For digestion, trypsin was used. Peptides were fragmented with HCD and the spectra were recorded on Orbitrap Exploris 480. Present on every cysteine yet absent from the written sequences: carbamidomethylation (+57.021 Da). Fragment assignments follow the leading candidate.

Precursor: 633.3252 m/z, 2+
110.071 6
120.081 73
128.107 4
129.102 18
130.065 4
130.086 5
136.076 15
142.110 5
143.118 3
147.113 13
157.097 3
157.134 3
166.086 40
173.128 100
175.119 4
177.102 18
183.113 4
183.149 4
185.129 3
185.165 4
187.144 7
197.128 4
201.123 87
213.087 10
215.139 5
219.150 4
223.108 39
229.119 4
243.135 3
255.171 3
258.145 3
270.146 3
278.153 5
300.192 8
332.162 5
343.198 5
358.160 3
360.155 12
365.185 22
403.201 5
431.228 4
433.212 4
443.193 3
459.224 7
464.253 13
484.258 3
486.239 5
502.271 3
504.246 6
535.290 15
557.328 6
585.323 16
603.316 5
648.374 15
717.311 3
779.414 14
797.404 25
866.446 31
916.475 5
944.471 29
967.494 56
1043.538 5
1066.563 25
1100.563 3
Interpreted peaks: y1 at 166.086 | y2 at 223.108 | b3 at 343.198 | b5 at 585.323 | b7 at 797.404 | b8 at 944.471 | b9 at 1043.538 | b10 at 1100.563 | a5 at 557.328 | a8 at 916.475 | DLE internal at 358.160 | PDF internal at 360.155 | PDFV internal at 459.224 | immonium F at 120.081
Match: KVDLEPDFVGF (secure, 99%)
Modified residues: none | Chemical formula: C60H88N12O18 | Precursor error: +1.5 ppm | Share of listed intensity explained: 31% | Backbone bonds with an ion: 6 of 10 | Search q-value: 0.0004 | Neutral mass: 1264.636 Da | Cleavage: one end was not made by the enzyme